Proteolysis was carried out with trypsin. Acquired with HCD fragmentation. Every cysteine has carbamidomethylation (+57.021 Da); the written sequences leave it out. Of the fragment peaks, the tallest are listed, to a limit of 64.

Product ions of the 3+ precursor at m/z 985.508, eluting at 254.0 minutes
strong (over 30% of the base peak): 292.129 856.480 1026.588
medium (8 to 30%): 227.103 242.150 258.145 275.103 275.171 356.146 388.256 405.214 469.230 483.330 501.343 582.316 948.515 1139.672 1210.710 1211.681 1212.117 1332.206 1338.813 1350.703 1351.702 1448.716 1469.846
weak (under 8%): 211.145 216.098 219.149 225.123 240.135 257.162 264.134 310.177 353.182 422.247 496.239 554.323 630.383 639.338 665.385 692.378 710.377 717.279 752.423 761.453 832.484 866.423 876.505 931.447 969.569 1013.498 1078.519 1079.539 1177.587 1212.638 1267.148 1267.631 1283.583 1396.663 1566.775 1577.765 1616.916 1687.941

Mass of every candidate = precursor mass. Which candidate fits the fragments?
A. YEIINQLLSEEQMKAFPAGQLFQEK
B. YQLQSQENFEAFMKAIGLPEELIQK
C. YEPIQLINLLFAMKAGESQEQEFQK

Final answer: B, YQLQSQENFEAFMKAIGLPEELIQK. Ion matches (b and y): 0 for A, 16 for B and 3 for C.

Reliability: 99%
Annotated peaks: b2 = 292.129; y7 = 856.480; y9 = 1026.588; b2-NH3 = 275.103; int. PEE = 356.146; y11 = 1210.710; b3 = 405.214; int. LPEE = 469.230; y2-NH3 = 258.145; int. QL = 242.150; y10 = 1139.672; y3 = 388.256; y2 = 275.171; y12 = 1338.813; y4 = 501.343; y13 = 1469.846; int. PEELI = 582.316; int. PE = 227.103; y4-H2O = 483.330; y23++ = 1332.206; y2-H2O = 257.162; y5 = 630.383; int. PEELIQ = 710.377; int. LP = 211.145; y22-NH3++ = 1267.148; y8 = 969.569; int. QS = 216.098; y15 = 1687.941; y14 = 1616.916; a2 = 264.134